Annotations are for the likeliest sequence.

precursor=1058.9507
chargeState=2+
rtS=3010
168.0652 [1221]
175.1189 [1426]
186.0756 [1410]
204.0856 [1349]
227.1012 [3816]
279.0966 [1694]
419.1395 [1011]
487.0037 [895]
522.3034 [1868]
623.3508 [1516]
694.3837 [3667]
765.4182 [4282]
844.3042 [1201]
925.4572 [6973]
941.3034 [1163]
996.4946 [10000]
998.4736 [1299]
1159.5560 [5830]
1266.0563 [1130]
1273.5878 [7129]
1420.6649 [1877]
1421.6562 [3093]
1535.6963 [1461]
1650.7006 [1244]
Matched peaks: {"175.1189": "y(1) +R", "522.3034": "y(4) +SLF", "623.3508": "y(5) +T", "694.3837": "y(6) +A", "765.4182": "y(7) +A", "925.4572": "y(8) +C[Carbamidomethyl]", "996.4946": "y(9) +A", "1159.5560": "y(10) +Y", "1273.5878": "y(11) +N", "1420.6649": "y(12) +F", "1535.6963": "y(13) +D", "279.0966": "b(2) +YD", "844.3042": "b(7)", "419.1395": "DTSD internal", "1421.6562": "y(12) isotope"}
Best hit: YDTSDDFNYAC[Carbamidomethyl]AATSLFR
P(correct): 99%
Not ruled out: -
PTMs: carbamidomethylation on C11
Formula: C92H129N23O33S
Mass error: +1.2 ppm
Matched intensity: 80%
Cleavages seen: 12 of 17
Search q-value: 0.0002
Observed mass: 2115.887 Da
Stretches of unproven order: Y1-D2, T3-D5, S15-F17

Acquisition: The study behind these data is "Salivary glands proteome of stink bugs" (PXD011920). The protease here was trypsin. MS instrument: Q Exactive Plus.